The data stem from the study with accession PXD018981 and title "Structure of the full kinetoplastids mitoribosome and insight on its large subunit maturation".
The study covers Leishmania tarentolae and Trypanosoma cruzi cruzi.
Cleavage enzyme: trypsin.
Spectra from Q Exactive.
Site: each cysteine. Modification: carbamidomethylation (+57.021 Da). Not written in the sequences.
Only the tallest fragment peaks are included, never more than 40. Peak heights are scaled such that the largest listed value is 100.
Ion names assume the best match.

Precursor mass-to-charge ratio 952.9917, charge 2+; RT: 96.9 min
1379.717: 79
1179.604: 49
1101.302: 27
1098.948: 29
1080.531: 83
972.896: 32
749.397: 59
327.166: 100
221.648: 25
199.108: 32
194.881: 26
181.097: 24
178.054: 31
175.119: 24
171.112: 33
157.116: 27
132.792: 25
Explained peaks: internal PT-CO (171.112), y(1) (175.119), internal PT-H2O (181.097), internal PT (199.108), b(4) (327.166), y(6) (749.397), y(9) (1080.531), y(10) (1179.604), y(12) (1379.717)
What it could be:
- GAPTQASLVTETPYNVTR	90%
Mods: none
Chemical formula: C82H133N23O29
Precursor mass error: +2.6 ppm
Matched intensity: 68%
Source protein: Superoxide dismutase, putative (LtaPh_3027600, A0A640KMR3)
Species: Leishmania tarentolae
Measured neutral mass: 1903.969 Da
Order not shown by the fragments: G1-T4, Q5-A6, S7-L8, T10-T12, P13-T17